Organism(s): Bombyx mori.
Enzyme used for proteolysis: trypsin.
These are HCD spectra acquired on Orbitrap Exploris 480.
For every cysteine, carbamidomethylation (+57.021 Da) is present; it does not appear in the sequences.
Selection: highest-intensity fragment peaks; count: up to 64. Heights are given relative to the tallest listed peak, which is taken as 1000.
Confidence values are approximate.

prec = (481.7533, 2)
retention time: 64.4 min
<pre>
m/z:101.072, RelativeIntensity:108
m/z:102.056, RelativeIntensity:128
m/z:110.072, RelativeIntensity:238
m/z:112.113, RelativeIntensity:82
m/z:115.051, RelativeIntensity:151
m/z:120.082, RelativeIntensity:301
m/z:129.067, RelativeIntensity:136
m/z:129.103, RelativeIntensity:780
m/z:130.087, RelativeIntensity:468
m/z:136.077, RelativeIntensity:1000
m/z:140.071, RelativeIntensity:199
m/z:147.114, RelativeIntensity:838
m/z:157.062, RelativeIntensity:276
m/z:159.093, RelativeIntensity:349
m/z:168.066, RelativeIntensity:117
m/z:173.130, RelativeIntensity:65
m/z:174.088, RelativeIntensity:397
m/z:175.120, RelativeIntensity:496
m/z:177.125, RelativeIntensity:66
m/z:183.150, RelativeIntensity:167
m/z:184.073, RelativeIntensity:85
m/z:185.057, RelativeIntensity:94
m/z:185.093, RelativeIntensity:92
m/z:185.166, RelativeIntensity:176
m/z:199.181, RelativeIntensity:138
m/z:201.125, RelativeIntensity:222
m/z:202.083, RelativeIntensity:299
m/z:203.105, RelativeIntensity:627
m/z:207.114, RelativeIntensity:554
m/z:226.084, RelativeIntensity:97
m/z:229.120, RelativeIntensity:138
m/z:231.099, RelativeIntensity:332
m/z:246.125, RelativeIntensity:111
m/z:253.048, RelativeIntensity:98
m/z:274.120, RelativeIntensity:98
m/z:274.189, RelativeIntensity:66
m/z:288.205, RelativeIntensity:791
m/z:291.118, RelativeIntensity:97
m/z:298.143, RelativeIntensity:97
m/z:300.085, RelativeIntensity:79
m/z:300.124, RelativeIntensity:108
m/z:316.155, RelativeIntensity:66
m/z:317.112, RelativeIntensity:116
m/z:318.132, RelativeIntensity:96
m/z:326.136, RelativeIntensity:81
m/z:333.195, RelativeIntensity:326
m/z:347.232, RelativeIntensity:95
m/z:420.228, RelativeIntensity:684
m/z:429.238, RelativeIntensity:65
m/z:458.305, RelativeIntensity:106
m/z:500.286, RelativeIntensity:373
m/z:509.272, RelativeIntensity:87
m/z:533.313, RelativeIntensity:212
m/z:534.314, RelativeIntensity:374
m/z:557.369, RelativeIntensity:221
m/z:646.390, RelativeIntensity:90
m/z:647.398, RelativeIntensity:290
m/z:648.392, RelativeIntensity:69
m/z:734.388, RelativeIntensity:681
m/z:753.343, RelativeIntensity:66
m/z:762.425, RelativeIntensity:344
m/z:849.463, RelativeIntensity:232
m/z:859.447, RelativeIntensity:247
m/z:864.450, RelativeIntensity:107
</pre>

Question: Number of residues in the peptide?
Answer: 8 residues long.

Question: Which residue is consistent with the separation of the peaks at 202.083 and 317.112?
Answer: Observed difference: 115.029. Matching residue: aspartate (D). Residue mass: 115.027.

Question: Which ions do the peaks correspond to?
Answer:
147.114	y1 +K
333.195	y2 +W
420.228	y3 +S
533.313	y4 +I
202.083	b2 +NS
317.112	b3 +D
129.103	y1-H2O
130.087	y1-NH3
184.073	b2-H2O
185.057	b2-NH3
300.085	b3-NH3
174.088	a2
298.143	int. SDL-H2O
316.155	int. SDL
429.238	int. SDLI
159.093	Imm-W

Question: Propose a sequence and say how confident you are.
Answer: NSDLISWK - 99%

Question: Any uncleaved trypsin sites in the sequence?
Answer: No missed cleavages.

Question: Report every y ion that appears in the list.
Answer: y1, y2, y3 and y4.

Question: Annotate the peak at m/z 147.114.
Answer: You are looking at y1 at m/z 147.114, which corresponds to the last residue (K), charge 1+.

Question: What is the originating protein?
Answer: Low molecular mass lipoprotein PBMHPC-21 (P09337), residues 146 to 153 (shared; other genes: 1).